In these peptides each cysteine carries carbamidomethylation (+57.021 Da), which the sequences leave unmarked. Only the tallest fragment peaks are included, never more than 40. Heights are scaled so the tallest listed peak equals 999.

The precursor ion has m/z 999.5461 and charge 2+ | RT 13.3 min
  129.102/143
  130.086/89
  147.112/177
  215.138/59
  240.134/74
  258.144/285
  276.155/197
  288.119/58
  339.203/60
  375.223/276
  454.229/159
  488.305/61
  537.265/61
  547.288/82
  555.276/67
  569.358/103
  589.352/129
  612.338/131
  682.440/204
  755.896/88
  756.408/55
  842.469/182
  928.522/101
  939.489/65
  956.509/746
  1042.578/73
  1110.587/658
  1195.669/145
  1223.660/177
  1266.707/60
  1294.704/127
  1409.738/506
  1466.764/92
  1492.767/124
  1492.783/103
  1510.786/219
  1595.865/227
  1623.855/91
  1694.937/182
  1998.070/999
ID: RWLLLCNPGLADTIVEK
Assignment confidence: almost certain, 99%
Lower-ranked matches: nothing close
Modifications: only the fixed ones; Chemical formula: C90H148N24O25S; Intensity explained: 92%; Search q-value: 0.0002; Neutral mass: 1997.078 Da; Residues whose order the peaks leave open: R1-L4, P8-G9
Identified fragments:
  129.102/143 = y1-H2O
  130.086/89 = y1-NH3
  147.112/177 = y1
  215.138/59 = int. TI
  240.134/74 = ?
  258.144/285 = y2-H2O
  276.155/197 = y2
  288.119/58 = int. ADT
  339.203/60 = int. PGLA
  375.223/276 = y3
  454.229/159 = int. PGLAD
  488.305/61 = y4
  537.265/61 = ?
  547.288/82 = b9-NH3^2
  555.276/67 = int. PGLADT
  569.358/103 = b4
  589.352/129 = y5
  612.338/131 = b10^2
  682.440/204 = b5
  755.896/88 = b13^2
  756.408/55 = ?
  842.469/182 = b6
  928.522/101 = a7
  939.489/65 = b7-NH3
  956.509/746 = b7
  1042.578/73 = y10
  1110.587/658 = b9
  1195.669/145 = a10
  1223.660/177 = b10
  1266.707/60 = a11
  1294.704/127 = b11
  1409.738/506 = b12
  1466.764/92 = ?
  1492.767/124 = b13-H2O
  1492.783/103 = ?
  1510.786/219 = b13
  1595.865/227 = a14
  1623.855/91 = b14
  1694.937/182 = ?
  1998.070/999 = parent

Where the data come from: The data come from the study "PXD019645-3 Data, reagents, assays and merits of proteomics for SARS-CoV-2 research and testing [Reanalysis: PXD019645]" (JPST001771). The protease here was trypsin. Source instrument: Orbitrap Fusion Lumos.